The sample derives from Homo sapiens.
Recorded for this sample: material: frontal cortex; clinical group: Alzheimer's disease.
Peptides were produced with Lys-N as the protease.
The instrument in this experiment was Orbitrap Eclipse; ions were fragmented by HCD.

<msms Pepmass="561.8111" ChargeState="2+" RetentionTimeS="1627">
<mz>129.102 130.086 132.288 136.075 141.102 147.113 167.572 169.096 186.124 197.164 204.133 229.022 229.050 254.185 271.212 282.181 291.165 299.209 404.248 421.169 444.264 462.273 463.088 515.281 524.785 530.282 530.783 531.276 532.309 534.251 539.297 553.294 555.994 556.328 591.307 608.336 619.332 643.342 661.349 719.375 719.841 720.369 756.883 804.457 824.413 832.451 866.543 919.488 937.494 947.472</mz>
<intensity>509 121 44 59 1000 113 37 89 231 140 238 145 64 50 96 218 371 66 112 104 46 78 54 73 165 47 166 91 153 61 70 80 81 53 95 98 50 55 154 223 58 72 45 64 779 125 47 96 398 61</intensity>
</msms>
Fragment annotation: y7 at 824.413 | y1-H2O at 129.102 | y8 at 937.494 | y3 at 291.165 | y2 at 204.133 | b1 at 186.124 | b5 at 719.375 | b2-NH3 at 282.181 | y6 at 661.349 | y5 at 532.309 | b6 at 832.451 | y1-NH3 at 130.086 | y1 at 147.113 | y4 at 404.248 | int(YEQ) at 421.169 | a2 at 271.212 | b7 at 919.488 | b4 at 591.307 | precursor-NH3++ at 553.294 | b3 at 462.273 | y5-NH3 at 515.281 | b2 at 299.209 | a6 at 804.457 | int(LYEQ) at 534.251 | imm Y at 136.075 | y6-H2O at 643.342 | b3-H2O at 444.264
Plausible peptides:
- [Carbamidomethyl]-KLYEQLSGK - more likely than not, 75%
- K[Carbamidomethyl]LYEQLSGK - less likely, 10%
Source protein: Phosphatidylethanolamine-binding protein 1 (PEBP1, P30086)
Residues: 179-187